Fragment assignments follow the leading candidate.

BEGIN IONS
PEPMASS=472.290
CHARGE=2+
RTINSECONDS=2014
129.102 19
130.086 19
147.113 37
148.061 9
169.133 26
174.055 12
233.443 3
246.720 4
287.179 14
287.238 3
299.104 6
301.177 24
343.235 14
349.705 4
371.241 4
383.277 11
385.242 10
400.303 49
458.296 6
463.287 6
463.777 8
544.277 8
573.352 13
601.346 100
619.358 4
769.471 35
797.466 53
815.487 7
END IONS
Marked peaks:
129.102 y1-H2O
130.086 y1-NH3
147.113 y1
301.177 b4(2+)
343.235 y3
349.705 b5(2+)
383.277 b3
463.287 p-H2O(2+)
463.777 p-NH3(2+)
544.277 y4-NH3
573.352 a4
601.346 b4
769.471 a6
797.466 b6
Top hit: RLLW(+31.99)PVK [very likely, 90%]
Modified residues: dioxidation on W4
Matched intensity: 69%
Bond coverage: 4 of 6
Taxon: Ferrimicrobium acidiphilum

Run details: Organism: Ferrimicrobium acidiphilum DSM 19497. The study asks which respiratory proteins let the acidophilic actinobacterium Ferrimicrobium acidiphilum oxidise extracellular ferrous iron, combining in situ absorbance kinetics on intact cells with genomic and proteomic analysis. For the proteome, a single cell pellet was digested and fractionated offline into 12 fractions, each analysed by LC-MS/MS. Sample details: strain: DSM 19497; material: cells. Protease: trypsin. The measurements used Orbitrap Fusion as the mass spectrometer and HCD for fragmentation.